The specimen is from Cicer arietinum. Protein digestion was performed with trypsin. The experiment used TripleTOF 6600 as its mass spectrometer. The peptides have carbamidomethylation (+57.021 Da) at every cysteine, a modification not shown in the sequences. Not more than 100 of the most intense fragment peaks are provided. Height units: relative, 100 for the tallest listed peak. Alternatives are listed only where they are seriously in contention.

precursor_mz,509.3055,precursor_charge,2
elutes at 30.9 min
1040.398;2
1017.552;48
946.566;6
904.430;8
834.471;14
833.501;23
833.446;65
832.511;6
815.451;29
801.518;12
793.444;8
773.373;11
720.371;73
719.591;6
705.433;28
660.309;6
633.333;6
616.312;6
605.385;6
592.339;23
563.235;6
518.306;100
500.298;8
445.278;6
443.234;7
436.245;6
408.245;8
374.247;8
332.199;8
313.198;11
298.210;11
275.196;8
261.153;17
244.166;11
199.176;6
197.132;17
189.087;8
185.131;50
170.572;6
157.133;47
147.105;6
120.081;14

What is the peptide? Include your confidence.
#1 ALQLFLAGGK (0.90)

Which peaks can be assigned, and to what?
[(185.131, "b2"), (157.133, "a2"), (705.433, "y7"), (592.339, "y6"), (833.501, "y8"), (261.153, "y3"), (120.081, "imm. F"), (332.199, "y4"), (374.247, "int(LFL)"), (500.298, "precursor-H2O++"), (946.566, "y9"), (445.278, "y5")]

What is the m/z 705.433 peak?
That's y7 at m/z 705.433, in other words the last 7 residues (LFLAGGK), charge 1+.